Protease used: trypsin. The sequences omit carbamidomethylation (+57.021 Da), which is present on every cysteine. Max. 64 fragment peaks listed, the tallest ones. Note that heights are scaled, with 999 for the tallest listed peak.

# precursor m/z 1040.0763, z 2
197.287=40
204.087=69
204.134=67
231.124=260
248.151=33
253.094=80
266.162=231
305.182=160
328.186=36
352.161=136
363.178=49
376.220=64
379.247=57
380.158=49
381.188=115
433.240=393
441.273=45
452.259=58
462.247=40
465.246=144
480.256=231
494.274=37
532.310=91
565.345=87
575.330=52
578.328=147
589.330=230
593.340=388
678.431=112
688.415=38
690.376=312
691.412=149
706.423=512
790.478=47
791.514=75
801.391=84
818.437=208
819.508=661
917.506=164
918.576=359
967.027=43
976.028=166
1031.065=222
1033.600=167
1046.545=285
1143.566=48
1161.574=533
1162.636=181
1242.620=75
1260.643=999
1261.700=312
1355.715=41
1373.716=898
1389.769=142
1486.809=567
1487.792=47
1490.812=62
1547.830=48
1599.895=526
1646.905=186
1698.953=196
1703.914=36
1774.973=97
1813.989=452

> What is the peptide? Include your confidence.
{"KHDVLLIVDEVQTGVGATGK": "very high"}

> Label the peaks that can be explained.
204.13 y2, 248.15 b2-H2O, 253.09 internal HD, 266.16 b2, 305.18 y3, 328.19 internal DVL, 352.16 internal HDV, 363.18 b3-H2O, 376.22 y4, 381.19 b3, 433.24 y5, 441.27 internal DVLL, 452.26 a4, 462.25 b4-H2O, 465.25 internal HDVL, 480.26 b4, 532.31 y6, 565.35 a5, 575.33 b5-H2O, 589.33 y7, 593.34 b5, 678.43 a6, 688.42 b6-H2O, 690.38 y8, 706.42 b6, 791.51 a7, 818.44 y9, 819.51 b7, 917.51 y10, 918.58 b8, 967.03 b19^2+, 976.03 y19^2+, 1031.07 precursor-H2O^2+, 1033.60 b9, 1046.55 y11, 1143.57 y12-H2O, 1161.57 y12, 1162.64 b10, 1242.62 y13-H2O, 1260.64 y13, 1261.70 b11, 1355.72 y14-H2O, 1373.72 y14, 1389.77 b12, 1486.81 y15, 1490.81 b13, 1547.83 b14, 1599.90 y16, 1646.91 b15, 1698.95 y17, 1703.91 b16, 1774.97 b17, 1813.99 y18

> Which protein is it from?
4-aminobutyrate aminotransferase (SMACR_01953, A0A8S8ZN27), residues 334 to 353.

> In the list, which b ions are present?
b2, b3, b4, b5, b6, b7, b8, b9, b10, b11, b12, b13, b14, b15, b16, b17 and b19.

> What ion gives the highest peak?
mz=1260.643; ion=y13; description=the last 13 residues (VDEVQTGVGATGK), charge 1+

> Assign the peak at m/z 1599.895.
m/z 1599.895 corresponds to y16, i.e. the last 16 residues (LLIVDEVQTGVGATGK), charge 1+.